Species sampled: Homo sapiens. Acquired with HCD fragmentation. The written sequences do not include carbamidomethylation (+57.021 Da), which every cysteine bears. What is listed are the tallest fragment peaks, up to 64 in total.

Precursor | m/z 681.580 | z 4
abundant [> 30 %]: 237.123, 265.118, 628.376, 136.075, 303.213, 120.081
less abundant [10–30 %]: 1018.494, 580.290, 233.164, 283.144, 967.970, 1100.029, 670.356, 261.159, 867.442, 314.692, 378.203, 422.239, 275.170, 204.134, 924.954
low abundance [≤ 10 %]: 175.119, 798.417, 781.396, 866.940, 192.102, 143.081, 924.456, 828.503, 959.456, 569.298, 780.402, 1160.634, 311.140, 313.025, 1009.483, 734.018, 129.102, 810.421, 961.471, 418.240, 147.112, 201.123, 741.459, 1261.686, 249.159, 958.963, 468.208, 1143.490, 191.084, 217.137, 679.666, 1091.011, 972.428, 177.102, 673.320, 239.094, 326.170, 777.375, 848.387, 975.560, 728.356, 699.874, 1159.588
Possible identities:
#1 TYIFYTSDNGYHTGQFSLPIDKR [99%]
Mods: none | Elemental formula: C125H179N31O38 | Monoisotopic mass: 2722.3027 Da | Intensity explained: 72% | Backbone bonds with an ion: 16 of 22 | Taxon: Homo sapiens | Measured neutral mass: 2722.291 Da | Order not fixed by the main ion series: T1-Y2, N9-Y11, G14-Q15, F16-S17, P19-I20
Fragment annotation: {"y1 +R": 175.119, "y2 +K": 303.213, "y3 +D": 418.240, "y5 +PI": 628.376, "y5²⁺": 314.692, "y6 +L": 741.459, "y8 +FS": 975.560, "y10 +GQ": 1160.634, "y11 +T": 1261.686, "y12²⁺ +H": 699.874, "y15²⁺ +NGY": 866.940, "y16²⁺ +D": 924.456, "y17²⁺ +S": 967.970, "y18²⁺ +T": 1018.494, "y19²⁺ +Y": 1100.029, "b2 +TY": 265.118, "b3 +I": 378.203, "y17-H2O²⁺": 958.963, "y17-NH3²⁺": 959.456, "y18-H2O²⁺": 1009.483, "y19-H2O²⁺": 1091.011, "a2": 237.123, "internal-SL": 201.123, "internal-IF-CO": 233.164, "internal-IF": 261.159, "internal-FY-CO": 283.144, "internal-FY": 311.140, "internal-PID": 326.170, "immonium F": 120.081, "immonium Y": 136.075, "y15²⁺ M+1": 867.442, "y16²⁺ M+1": 924.954}